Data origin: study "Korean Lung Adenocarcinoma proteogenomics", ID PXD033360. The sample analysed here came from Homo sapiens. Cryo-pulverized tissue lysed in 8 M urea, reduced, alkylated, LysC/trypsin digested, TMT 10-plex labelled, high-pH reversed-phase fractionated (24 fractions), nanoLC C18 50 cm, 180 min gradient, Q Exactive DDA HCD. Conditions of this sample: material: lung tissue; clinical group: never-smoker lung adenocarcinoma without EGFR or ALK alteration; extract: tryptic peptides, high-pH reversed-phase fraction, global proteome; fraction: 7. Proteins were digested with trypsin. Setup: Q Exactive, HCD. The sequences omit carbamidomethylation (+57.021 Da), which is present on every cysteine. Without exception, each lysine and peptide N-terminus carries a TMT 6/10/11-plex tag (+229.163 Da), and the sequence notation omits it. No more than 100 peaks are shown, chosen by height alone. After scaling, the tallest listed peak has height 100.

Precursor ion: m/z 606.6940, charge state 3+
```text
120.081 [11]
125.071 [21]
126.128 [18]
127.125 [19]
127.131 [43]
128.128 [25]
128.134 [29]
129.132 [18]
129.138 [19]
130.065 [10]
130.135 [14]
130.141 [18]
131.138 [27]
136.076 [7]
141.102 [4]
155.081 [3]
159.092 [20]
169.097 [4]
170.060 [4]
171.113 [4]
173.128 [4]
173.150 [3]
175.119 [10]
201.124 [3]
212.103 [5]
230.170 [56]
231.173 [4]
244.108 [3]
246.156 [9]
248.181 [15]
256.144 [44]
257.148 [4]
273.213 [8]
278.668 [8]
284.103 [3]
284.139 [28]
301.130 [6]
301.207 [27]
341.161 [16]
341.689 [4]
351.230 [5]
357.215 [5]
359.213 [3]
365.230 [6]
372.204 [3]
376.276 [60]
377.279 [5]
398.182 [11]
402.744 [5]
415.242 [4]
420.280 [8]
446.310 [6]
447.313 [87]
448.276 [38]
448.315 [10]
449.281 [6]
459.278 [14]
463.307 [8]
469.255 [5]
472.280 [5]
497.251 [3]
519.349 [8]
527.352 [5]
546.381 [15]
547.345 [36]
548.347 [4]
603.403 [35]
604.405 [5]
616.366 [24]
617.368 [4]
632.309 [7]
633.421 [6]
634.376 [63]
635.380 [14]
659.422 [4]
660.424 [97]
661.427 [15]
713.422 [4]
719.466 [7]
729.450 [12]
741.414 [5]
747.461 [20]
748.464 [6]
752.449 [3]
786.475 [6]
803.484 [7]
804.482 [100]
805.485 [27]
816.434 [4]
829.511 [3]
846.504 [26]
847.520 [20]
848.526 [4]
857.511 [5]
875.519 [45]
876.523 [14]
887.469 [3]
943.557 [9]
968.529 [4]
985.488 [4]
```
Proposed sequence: AFVSLGAPWGGVAK
Match probability: 99%
Modified residues: only the fixed ones; Theoretical neutral mass: 1817.0605 Da; Intensity explained: 86%; Bonds covered: 13 of 13; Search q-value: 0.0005; From protein: Lysosomal phospholipase A and acyltransferase (PLA2G15, Q8NCC3); Location: 222-235
Assigned peaks: {"120.081": "Imm-F", "126.128": "reporter ion", "127.125": "reporter ion", "127.131": "reporter ion", "128.128": "reporter ion", "128.134": "reporter ion", "129.132": "reporter ion", "129.138": "reporter ion", "130.135": "reporter ion", "130.141": "reporter ion", "131.138": "reporter ion", "141.102": "internal AP-CO", "159.092": "Imm-W", "169.097": "internal AP", "171.113": "internal LG", "173.128": "internal SL-CO", "201.124": "internal SL", "230.170": "cleaved tag", "231.173": "cleaved tag isotope", "244.108": "internal WG", "256.144": "internal PW-CO", "257.148": "internal PW-CO isotope", "273.213": "a1", "284.139": "internal PW", "301.130": "internal WGG", "301.207": "b1", "341.161": "internal PWG", "357.215": "internal VSLG", "376.276": "y1", "377.279": "y1 isotope", "398.182": "internal PWGG", "415.242": "y6-NH3++", "420.280": "a2", "447.313": "y2", "448.276": "b2", "448.315": "y2 isotope", "449.281": "b2 isotope", "472.280": "y7++", "497.251": "internal PWGGV", "519.349": "a3", "546.381": "y3", "547.345": "b3", "548.347": "b3 isotope", "603.403": "y4", "604.405": "y4 isotope", "616.366": "b4-H2O", "617.368": "b4-H2O isotope", "634.376": "b4", "635.380": "b4 isotope", "660.424": "y5", "661.427": "y5 isotope", "719.466": "a5", "729.450": "b5-H2O", "747.461": "b5", "748.464": "b5 isotope", "786.475": "b6-H2O", "804.482": "b6", "805.485": "b6 isotope", "846.504": "y6", "847.520": "a7", "848.526": "a7 isotope", "857.511": "b7-H2O", "875.519": "b7", "876.523": "b7 isotope", "943.557": "y7"}